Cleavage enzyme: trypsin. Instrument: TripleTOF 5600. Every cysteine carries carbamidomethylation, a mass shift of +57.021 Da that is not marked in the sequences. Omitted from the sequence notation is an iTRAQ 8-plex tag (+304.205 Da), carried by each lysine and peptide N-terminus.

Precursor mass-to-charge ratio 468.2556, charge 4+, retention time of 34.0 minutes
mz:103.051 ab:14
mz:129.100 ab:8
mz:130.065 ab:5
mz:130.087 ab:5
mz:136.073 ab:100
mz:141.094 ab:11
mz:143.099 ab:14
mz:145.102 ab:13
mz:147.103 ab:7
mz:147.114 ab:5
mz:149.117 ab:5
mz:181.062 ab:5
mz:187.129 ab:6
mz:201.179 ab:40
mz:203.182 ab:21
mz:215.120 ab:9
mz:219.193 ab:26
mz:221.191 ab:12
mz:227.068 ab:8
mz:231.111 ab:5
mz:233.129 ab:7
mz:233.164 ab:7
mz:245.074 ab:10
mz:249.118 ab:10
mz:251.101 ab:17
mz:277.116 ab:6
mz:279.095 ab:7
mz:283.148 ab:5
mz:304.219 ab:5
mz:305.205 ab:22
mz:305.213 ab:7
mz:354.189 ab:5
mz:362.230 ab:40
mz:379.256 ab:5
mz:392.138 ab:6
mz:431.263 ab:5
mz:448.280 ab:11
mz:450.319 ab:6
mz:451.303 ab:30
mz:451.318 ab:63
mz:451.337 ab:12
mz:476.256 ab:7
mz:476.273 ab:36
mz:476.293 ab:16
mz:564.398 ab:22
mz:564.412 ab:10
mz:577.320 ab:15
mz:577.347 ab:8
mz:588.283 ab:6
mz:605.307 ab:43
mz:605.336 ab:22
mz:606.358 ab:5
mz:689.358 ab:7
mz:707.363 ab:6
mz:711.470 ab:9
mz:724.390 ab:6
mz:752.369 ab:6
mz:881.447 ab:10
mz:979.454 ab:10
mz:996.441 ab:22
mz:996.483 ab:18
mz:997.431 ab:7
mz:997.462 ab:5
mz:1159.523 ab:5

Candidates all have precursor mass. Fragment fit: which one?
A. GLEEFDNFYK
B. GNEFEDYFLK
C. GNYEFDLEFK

B; GNEFEDYFLK. Matched b and y ion counts: 2 for A, 8 for B and 3 for C.

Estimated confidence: 99%
Marked peaks: immonium Y (136.073), tag ion (305.213), b1 (362.230), a2 (448.280), y1 (451.318), b2 (476.273), y2 (564.398), a3 (577.320), b3-NH3 (588.283), y8-NH3(2+) (689.358), y3 (711.470), b5 (881.447), b6 (996.441), b7 (1159.523)